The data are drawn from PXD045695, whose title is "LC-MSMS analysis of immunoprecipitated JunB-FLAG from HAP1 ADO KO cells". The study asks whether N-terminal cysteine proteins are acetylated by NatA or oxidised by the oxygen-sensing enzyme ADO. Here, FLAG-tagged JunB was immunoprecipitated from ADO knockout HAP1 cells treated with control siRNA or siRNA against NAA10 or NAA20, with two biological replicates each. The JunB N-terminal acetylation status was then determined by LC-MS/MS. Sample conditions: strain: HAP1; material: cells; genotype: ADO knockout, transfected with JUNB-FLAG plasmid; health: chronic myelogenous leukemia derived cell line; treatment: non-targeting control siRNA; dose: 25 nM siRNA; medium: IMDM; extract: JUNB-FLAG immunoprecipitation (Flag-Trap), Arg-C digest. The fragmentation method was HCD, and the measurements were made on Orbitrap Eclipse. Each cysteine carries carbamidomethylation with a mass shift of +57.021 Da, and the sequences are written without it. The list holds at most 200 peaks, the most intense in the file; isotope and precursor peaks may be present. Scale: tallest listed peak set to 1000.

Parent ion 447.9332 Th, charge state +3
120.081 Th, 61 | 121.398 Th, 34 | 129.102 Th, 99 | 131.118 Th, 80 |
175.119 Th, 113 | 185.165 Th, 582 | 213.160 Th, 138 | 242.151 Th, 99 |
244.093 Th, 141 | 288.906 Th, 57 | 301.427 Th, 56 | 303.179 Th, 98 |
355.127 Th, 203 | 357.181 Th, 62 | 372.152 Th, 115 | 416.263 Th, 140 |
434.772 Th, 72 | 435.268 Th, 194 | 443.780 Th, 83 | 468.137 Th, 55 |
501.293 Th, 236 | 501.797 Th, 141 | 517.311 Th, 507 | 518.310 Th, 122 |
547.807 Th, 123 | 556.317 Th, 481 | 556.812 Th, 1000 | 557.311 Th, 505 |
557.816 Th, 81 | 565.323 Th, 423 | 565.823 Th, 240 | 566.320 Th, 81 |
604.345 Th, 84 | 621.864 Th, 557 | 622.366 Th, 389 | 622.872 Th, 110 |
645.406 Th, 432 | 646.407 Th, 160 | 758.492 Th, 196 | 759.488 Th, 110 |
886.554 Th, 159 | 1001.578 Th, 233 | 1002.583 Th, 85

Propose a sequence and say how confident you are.
VLQDQLKTLQR, almost certain

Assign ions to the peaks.
175.119 y1, 185.165 a2, 213.160 b2, 242.151 int LQ, 244.093 int QD, 303.179 y2, 357.181 int LQD, 372.152 int QDQ, 416.263 y3, 434.772 y7-18^2+, 435.268 y7-17^2+, 443.780 y7^2+, 501.293 y8^2+, 501.797 y8^2+ 13C, 517.311 y4, 518.310 y4 13C, 556.317 y9-18^2+, 556.812 y9-17^2+, 557.311 y9-17^2+ 13C, 557.816 y9-17^2+ 13C2, 565.323 y9^2+, 565.823 y9^2+ 13C, 566.320 y9^2+ 13C2, 621.864 y10^2+, 622.366 y10^2+ 13C, 622.872 y10^2+ 13C2, 645.406 y5, 646.407 y5 13C, 758.492 y6, 759.488 y6 13C, 886.554 y7, 1001.578 y8, 1002.583 y8 13C

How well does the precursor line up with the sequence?
The calculated value is m/z 447.9331, and the resulting error is +0.1 ppm.